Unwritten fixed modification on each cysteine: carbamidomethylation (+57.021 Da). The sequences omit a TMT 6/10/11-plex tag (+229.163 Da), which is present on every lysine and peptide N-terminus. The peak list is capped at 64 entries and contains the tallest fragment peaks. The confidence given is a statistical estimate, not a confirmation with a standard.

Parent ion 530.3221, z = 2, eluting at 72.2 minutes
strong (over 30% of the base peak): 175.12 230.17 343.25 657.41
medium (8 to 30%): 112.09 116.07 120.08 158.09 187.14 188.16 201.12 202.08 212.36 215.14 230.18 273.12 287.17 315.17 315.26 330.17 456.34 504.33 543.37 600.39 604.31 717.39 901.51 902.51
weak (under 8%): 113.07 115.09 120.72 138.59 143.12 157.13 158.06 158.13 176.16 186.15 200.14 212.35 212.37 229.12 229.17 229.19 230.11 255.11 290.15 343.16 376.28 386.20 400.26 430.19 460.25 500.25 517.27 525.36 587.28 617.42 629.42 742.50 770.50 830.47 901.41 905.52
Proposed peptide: LLSGGLDR [possible, 50%] or LISGGLDR [possible, 50%]
Leucine and isoleucine cannot be told apart here.
Observed mass: 1058.630 Da
Fragment matches, taking the likeliest candidate: 175.12 is y1; 290.15 is y2; 460.25 is y4; 517.27 is y5; 604.31 is y6; 717.39 is y7; 343.25 is b1; 456.34 is b2; 543.37 is b3; 600.39 is b4; 657.41 is b5; 770.50 is b6; 158.09 is y1-NH3; 273.12 is y2-NH3; 386.20 is y3-NH3; 500.25 is y5-NH3; 587.28 is y6-NH3; 525.36 is b3-H2O; 315.26 is a1; 629.42 is a5; 742.50 is a6; 201.12 is internal-LS; 202.08 is internal-SGG; 229.12 is internal-LD; 315.17 is internal-LSGG; 343.16 is internal-GGLD; 112.09 is imm(R-NH3); 230.17 is tag ion

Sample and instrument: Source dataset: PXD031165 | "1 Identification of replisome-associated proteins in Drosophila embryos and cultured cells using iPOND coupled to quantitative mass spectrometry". Sample source (organism): Drosophila melanogaster. Sample conditions: material: whole embryos; time: 3-5 h after egg laying (post-MZT); extract: iPOND streptavidin pull-down of EdU-labelled nascent chromatin; multiplexed conditions: EdU pulse and thymidine chase replicates. Proteins were subjected to digestion with trypsin. Peptide fragmentation: HCD.